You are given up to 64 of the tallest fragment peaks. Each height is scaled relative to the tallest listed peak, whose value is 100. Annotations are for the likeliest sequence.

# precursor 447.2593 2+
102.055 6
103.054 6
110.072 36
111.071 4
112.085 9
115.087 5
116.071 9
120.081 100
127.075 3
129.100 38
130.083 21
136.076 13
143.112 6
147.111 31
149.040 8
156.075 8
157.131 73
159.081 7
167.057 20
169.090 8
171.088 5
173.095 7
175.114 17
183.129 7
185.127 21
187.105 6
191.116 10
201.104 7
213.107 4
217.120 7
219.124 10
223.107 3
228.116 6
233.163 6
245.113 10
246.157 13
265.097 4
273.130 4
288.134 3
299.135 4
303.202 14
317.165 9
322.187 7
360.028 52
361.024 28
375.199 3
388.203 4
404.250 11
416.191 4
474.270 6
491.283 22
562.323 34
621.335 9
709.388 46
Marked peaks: 147.111 -> y1, 303.202 -> y3, 404.250 -> y4, 491.283 -> y5, 562.323 -> y6, 709.388 -> y7, 185.127 -> b2, 157.131 -> a2, 120.081 -> Imm-F
Hits: {"ALFASTGVK": "very strong, 99%"}
Modifications: none; Formula: C41H68N10O12; Theoretical neutral mass: 892.5018 Da; Matched intensity: 43%; Cleavages seen: 6 of 8; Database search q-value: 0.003

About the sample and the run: Species: Campylobacter jejuni subsp. jejuni 81116. Digestion was done with trypsin. Tandem mass spectra were obtained on Q Exactive.